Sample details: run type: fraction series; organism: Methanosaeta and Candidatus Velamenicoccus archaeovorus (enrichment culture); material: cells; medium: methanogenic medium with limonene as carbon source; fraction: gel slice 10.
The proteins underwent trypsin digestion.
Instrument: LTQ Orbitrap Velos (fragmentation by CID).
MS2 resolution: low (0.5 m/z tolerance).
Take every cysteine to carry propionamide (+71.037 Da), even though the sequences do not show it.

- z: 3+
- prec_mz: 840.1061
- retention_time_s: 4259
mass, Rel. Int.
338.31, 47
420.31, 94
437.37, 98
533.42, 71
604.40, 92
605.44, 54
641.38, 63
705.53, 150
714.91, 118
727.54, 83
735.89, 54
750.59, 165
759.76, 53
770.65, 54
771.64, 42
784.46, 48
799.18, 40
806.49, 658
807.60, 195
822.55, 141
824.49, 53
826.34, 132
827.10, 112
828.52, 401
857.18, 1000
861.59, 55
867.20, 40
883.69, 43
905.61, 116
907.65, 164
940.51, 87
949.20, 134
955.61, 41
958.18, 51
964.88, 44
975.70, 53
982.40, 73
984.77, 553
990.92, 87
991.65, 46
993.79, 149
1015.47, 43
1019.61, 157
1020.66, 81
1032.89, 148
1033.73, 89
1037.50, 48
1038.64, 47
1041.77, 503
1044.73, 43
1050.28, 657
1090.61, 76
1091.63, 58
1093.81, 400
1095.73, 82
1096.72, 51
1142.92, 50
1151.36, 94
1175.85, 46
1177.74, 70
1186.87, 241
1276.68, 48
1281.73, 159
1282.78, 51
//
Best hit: (pyro)-QILVTTNDKVGEFANVTTALSDAK
Confidence: confident
Calculated mass: 2517.2962 Da
Share of listed intensity explained: 75%
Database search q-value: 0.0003
Precursor neutral mass: 2517.296 Da
Order not fixed by the main ion series: Q1-L3, K9-V10, G11-E12
Annotation: [(420.31, "y_4"), (533.42, "y_5 +L"), (604.40, "y_6 +A"), (705.53, "y_7 +T"), (806.49, "y_8 +T"), (905.61, "y_9 +V"), (1019.61, "y_10 +N"), (1090.61, "y_11 +A"), (826.34, "y_16^2"), (883.69, "y_17^2 +D"), (940.51, "y_18^2 +N"), (990.92, "y_19^2 +T"), (1041.77, "y_20^2 +T"), (338.31, "b_3 +(pyro)-QIL"), (437.37, "b_4 +V"), (1095.73, "b_10"), (1281.73, "b_12 +GE"), (641.38, "b_12^2"), (714.91, "b_13^2 +F"), (750.59, "b_14^2 +A"), (857.18, "b_16^2 +NV"), (907.65, "b_17^2 +T"), (958.18, "b_18^2 +T"), (993.79, "b_19^2 +A"), (1050.28, "b_20^2 +L"), (1093.81, "b_21^2 +S"), (1151.36, "b_22^2 +D"), (1186.87, "b_23^2 +A"), (949.20, "b_18-H2O^2"), (984.77, "b_19-H2O^2"), (1177.74, "b_23-H2O^2"), (1020.66, "y_10 iso1"), (1091.63, "y_11 iso1"), (1096.72, "b_10 iso1"), (1282.78, "b_12 iso1")]